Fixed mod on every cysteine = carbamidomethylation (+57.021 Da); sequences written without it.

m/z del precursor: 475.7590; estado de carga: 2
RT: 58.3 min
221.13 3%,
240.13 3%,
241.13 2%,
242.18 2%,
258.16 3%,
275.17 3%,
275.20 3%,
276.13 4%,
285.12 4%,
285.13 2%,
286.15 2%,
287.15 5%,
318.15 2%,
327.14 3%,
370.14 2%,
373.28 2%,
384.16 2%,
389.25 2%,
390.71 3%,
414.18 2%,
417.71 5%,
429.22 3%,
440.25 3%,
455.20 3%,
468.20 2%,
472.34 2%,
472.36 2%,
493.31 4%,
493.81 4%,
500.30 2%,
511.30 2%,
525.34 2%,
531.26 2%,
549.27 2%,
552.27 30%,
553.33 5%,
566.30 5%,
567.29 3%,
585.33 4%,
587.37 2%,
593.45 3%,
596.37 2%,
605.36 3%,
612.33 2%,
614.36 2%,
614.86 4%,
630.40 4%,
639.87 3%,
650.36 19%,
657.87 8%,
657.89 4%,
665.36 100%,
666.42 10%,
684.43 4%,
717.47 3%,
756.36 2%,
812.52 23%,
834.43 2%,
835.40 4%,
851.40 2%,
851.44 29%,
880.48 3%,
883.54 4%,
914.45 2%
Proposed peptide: VWLYDRV, 80%
Measured neutral mass: 949.503 Da
Annotation:
mz,ion
552.27,y4
665.36,y5
851.44,y6
286.15,b2
417.71,y6-NH3^2+
258.16,a2

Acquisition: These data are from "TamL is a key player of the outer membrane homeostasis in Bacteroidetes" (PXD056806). This sample is of Flavobacterium johnsoniae origin. The sample: medium: CYE medium. Protease for the digest: trypsin. The measurements were made on timsTOF Pro.